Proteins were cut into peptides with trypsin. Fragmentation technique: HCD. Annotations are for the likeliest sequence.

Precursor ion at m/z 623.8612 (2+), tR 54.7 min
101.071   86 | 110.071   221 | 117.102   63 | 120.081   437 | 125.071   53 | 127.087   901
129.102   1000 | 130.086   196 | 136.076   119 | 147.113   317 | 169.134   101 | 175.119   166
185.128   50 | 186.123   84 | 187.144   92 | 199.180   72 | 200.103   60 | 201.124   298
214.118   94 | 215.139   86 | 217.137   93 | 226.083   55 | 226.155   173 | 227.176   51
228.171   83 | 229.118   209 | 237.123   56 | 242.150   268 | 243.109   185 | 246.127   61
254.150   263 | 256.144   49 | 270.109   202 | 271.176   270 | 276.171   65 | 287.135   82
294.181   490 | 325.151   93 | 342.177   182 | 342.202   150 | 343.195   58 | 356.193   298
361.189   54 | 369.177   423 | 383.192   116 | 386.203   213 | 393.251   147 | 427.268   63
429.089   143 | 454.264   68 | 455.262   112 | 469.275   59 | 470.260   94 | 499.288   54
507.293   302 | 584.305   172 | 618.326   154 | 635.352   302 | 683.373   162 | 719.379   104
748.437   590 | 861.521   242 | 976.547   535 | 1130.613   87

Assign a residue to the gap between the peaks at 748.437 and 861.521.
Observed difference: 113.084. Matching residue: leucine or isoleucine (L/I). Residue mass: 113.084.

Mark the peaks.
* 147.113 = y1 +K
* 294.181 = y2 +F
* 393.251 = y3 +V
* 507.293 = y4 +N
* 635.352 = y5 +Q
* 748.437 = y6 +L
* 861.521 = y7 +I
* 976.547 = y8 +D
* 271.176 = b2 +[+43.0058]-VK
* 386.203 = b3 +D
* 499.288 = b4 +I
* 129.102 = y1-H2O
* 130.086 = y1-NH3
* 276.171 = y2-H2O
* 618.326 = y5-NH3
* 254.150 = b2-NH3
* 369.177 = b3-NH3
* 186.123 = int. NV-CO
* 199.180 = int. IL-CO
* 201.124 = int. DI-CO
* 214.118 = int. NV
* 227.176 = int. IL
* 229.118 = int. DI
* 242.150 = int. LQ
* 243.109 = int. QN
* 342.177 = int. QNV
* 342.202 = int. DIL
* 356.193 = int. LQN
* 361.189 = int. NVF
* 455.262 = int. LQNV
* 469.275 = int. ILQN
* 470.260 = int. DILQ
* 101.071 = Imm-Q
* 120.081 = Imm-F

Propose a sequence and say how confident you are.
1) [+43.0058]-VKDILQNVFK (0.99)